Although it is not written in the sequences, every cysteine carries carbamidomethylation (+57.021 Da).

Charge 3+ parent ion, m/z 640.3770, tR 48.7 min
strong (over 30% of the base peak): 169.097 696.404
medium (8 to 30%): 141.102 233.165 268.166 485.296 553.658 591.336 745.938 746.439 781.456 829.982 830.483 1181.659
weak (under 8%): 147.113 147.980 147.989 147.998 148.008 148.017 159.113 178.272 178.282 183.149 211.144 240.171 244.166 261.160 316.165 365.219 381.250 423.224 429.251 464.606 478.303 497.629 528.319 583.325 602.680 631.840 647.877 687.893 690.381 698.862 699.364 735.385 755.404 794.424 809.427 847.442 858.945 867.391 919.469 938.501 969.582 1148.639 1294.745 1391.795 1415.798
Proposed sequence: LFPAVPLPDIRSLQQPK (confidence 99%)
Molecular formula: C90H147N23O23
Theoretical neutral mass: 1918.1040 Da
Mass error: +2.7 ppm
Bond coverage: 10 of 16
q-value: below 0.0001
Taxon: Homo sapiens
Order not shown by the fragments: P8-D9, I10-Q15
Assigned peaks:
141.102 → int(PA-CO)
147.113 → y1
169.097 → int(PA)
183.149 → int(PL-CO)
211.144 → int(PL)
233.165 → a2
244.166 → y2
261.160 → b2
268.166 → int(PAV)
316.165 → int(FPA)
365.219 → int(PAVP)
381.250 → int(AVPL)
423.224 → int(PLPD)
429.251 → b4
478.303 → int(PAVPL)
485.296 → y8²⁺
528.319 → b5
553.658 → y15³⁺
591.336 → y10²⁺
602.680 → y16³⁺
647.877 → y11²⁺
687.893 → y12-NH3²⁺
696.404 → y12²⁺
745.938 → y13²⁺
746.439 → y13²⁺+i
781.456 → y14²⁺
829.982 → y15²⁺
830.483 → y15²⁺+i
969.582 → y8
1181.659 → y10
1294.745 → y11
1391.795 → y12

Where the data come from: Organisms in this study: Homo sapiens and Mus musculus. Recorded for this sample: genotype: JMJD5 wild type. Digest: trypsin. Run on Orbitrap Fusion Lumos, fragmented with HCD.